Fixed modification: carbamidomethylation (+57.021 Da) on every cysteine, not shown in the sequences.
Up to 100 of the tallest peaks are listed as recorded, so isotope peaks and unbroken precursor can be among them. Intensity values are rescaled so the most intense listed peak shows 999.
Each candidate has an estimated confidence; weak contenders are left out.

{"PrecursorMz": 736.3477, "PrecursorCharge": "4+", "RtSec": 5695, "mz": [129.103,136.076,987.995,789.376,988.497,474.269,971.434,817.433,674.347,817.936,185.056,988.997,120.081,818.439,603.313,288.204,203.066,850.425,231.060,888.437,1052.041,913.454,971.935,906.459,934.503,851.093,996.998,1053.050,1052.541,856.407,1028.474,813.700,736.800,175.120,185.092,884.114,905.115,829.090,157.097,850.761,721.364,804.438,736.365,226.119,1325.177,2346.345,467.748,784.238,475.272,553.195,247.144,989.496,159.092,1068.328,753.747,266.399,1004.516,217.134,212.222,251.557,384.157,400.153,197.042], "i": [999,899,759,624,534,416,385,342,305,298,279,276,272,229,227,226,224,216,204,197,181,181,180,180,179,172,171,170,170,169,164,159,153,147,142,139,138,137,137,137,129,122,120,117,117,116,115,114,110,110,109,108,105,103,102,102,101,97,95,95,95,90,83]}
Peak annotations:
m/z 175.120: y(1)
m/z 288.204: y(2)
m/z 474.269: y(4)
m/z 603.313: y(5)
m/z 674.347: y(6)
m/z 789.376: y(7)
m/z 888.437: y(8)
m/z 817.433: y(14)²⁺
m/z 987.995: y(17)²⁺
m/z 1052.041: y(18)²⁺
m/z 850.425: y(22)³⁺
m/z 231.060: b(2)
m/z 971.434: b(16)²⁺
m/z 203.066: a(2)
m/z 136.076: Y immonium
m/z 475.272: y(4) M+1
m/z 817.936: y(14)²⁺ M+1
m/z 818.439: y(14)²⁺ M+2
m/z 850.761: y(22)³⁺ M+1
m/z 851.093: y(22)³⁺ M+2
m/z 971.935: b(16)²⁺ M+1
m/z 988.497: y(17)²⁺ M+1
m/z 988.997: y(17)²⁺ M+2
m/z 989.496: y(17)²⁺ M+3
m/z 1052.541: y(18)²⁺ M+1
m/z 1053.050: y(18)²⁺ M+2
Likeliest peptide: DDYGEM(ox)IKPEDYRLAEIVDAEGEIR
Certainty: high
Mods: oxidation on M6
Chemical formula: C126H196N32O47S
Error: -1.2 ppm
Bond coverage: 13 of 24
Source protein: Cleavage and polyadenylation specificity factor subunit 2 (LOC113492478, A0A7E5VBS3)
Protein positions: 472-496
Neutral mass: 2941.362 Da
Residues whose order the peaks leave open: G4-I7, P9-D11, Y12-E16, G22-E23

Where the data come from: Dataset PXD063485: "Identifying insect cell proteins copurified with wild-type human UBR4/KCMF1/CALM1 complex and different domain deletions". The material is from Trichoplusia ni. Recorded for this sample: strain: High Five cells; material: purified recombinant human UBR4/KCMF1/CALM1 complex with copurified insect proteins; extract: HisTrap affinity and size-exclusion purification. Digestion protease: Asp-N. Measured on Orbitrap Exploris 480 (HCD).